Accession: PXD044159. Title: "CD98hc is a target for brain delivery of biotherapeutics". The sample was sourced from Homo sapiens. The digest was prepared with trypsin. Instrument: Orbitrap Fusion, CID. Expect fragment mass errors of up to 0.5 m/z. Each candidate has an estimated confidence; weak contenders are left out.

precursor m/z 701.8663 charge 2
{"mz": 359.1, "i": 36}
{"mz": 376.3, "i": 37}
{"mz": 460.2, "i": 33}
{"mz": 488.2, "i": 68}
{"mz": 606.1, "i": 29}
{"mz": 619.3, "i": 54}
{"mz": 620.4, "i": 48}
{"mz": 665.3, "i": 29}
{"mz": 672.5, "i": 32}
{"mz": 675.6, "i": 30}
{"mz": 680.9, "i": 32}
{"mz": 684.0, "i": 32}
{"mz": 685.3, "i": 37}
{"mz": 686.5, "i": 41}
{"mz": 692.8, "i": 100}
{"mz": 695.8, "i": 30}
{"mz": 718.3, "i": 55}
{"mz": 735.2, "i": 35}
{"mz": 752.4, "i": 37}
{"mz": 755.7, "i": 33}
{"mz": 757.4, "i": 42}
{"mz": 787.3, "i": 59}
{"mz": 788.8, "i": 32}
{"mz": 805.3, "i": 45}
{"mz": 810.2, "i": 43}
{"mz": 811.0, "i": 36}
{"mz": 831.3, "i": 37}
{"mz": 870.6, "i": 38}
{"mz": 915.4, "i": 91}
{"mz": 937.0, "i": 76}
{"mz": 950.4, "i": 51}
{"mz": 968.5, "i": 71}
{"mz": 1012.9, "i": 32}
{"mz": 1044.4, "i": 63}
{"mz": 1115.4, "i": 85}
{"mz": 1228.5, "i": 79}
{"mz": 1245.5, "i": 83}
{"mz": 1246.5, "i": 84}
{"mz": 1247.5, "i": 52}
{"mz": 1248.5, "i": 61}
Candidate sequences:
1. (tmt)-EEMVSYFLR: 99%
Formula: C61[13C]4H100N13[15N]O18S
Theoretical neutral mass: 1401.7165 Da
Precursor mass error: +1.1 ppm
Matched intensity: 44%
Cleavages seen: 8 of 8
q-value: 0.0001
Source protein: RAS guanyl-releasing protein 2 (RASGRP2, Q7LDG7)
Precursor neutral mass: 1401.718 Da
Order taken from the database: none
Matched peaks: 685.3 is y5, 915.4 is y7, 1044.4 is y8, 359.1 is b1, 488.2 is b2, 619.3 is b3, 718.3 is b4, 805.3 is b5, 968.5 is b6, 1115.4 is b7, 1228.5 is b8, 950.4 is b6-H2O, 460.2 is a2, 692.8 is precursor-H2O++